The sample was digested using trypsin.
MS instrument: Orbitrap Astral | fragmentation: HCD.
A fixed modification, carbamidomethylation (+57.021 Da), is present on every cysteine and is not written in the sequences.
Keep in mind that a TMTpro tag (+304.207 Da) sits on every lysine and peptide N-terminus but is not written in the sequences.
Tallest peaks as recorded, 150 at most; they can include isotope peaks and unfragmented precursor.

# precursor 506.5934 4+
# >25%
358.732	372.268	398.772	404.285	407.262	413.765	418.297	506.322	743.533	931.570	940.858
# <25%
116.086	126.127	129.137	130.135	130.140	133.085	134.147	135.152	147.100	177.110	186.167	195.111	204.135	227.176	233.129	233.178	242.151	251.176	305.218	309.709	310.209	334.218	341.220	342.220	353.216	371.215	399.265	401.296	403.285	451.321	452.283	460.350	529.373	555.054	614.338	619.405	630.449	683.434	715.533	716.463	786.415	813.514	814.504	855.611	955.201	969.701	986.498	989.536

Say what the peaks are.
- reporter ion, 126.13
- reporter ion, 129.14
- reporter ion, 130.14
- reporter ion, 130.14
- reporter ion, 134.15
- reporter ion, 135.15
- y3^2, 310.21
- y4^2, 358.73
- b1, 404.29
- y5^2, 407.26
- y1, 451.32
- int. LLQP, 452.28
- y3, 619.41
- b3, 630.45
- y4, 716.46
- b4, 743.53
- y5, 813.51
- b6, 969.70

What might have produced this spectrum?
#1 VLLLLLLQPPPAK, near certain, 99%

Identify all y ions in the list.
y1, y3, y4 and y5.